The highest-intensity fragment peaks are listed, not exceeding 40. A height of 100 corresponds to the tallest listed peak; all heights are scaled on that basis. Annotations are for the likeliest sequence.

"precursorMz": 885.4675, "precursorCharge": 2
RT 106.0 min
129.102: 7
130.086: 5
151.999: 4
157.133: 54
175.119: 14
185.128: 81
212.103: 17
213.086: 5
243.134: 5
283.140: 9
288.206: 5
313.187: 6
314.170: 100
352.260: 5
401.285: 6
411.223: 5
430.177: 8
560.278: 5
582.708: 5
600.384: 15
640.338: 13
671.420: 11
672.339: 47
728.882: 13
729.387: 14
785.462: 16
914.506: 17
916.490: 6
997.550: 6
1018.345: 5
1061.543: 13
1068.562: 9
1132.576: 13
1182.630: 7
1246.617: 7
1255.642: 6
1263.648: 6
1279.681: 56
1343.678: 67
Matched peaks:
a_2 157.133
y_1 175.119
b_2 185.128
int PN 212.103
int IE 243.134
int PNA 283.140
y_2 288.206
int GAAL 313.187
b_3 314.170
y_3 401.285
int PNAM(ox) 430.177
y_6 600.384
y_13-CH4SO++ 640.338
y_7 671.420
y_13++ 672.339
y_14++ 728.882
y_14++ M+1 729.387
y_8 785.462
y_9 914.506
y_10 1061.543
y_11 1132.576
y_12 1246.617
y_13-CH4SO 1279.681
y_13 1343.678
Proposed sequence: AIELPNAM(ox)ENAGAALIR
Confidence in the match: near certain
Other possibilities: none in contention
Modifications: oxidation on M8 | Elemental formula: C75H128N22O25S | Precursor error: +3.5 ppm | Matched intensity: 88% | Bond coverage: 13 of 16

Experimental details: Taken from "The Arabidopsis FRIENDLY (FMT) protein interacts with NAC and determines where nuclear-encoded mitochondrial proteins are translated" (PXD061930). Organism of origin: Arabidopsis thaliana. The study asks which proteins are near the Arabidopsis FRIENDLY (FMT) protein during translation, using TurboID proximity labelling. Seedlings expressing Turbo-FMT or the Turbo-YFP control were labelled with biotin, with or without prior cycloheximide to block translation. Biotinylated proteins were purified and identified by LC-MS/MS. Proteins were cut into peptides with trypsin. The instrument in this experiment was Q Exactive Plus.